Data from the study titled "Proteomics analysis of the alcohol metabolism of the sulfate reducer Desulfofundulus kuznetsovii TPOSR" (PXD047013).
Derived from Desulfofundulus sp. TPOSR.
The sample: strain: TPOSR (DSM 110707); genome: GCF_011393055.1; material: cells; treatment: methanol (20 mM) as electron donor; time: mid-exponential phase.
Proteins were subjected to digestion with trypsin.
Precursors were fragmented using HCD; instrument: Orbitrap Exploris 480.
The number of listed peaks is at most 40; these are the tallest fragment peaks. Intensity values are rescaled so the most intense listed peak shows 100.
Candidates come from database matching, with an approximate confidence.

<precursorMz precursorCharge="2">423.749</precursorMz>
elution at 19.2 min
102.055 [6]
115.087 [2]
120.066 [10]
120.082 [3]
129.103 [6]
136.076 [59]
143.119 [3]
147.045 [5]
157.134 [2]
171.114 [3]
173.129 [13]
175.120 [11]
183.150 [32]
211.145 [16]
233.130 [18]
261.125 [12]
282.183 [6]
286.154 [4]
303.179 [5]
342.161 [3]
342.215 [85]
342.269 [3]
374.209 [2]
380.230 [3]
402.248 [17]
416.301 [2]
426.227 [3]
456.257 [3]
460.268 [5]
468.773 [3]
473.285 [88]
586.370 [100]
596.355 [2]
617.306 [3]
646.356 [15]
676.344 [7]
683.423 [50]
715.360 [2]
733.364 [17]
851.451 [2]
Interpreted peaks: imm Y 136.08 | internal AV-CO 143.12 | internal AV 171.11 | y1 175.12 | internal PL-CO 183.15 | internal PL 211.15 | a2 233.13 | b2 261.13 | internal PLA 282.18 | y2-NH3 286.15 | y2 303.18 | y6++ 342.22 | b3 374.21 | y3 402.25 | y4-NH3 456.26 | y4 473.29 | y5 586.37 | y6 683.42
Match: YPLAVQR, almost certain
Mods: none; Theoretical neutral mass: 845.4759 Da; Share of listed intensity explained: 82%; Backbone bonds with an ion: 6 of 6; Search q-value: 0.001; Precursor neutral mass: 845.483 Da; Specificity: one end was not made by the enzyme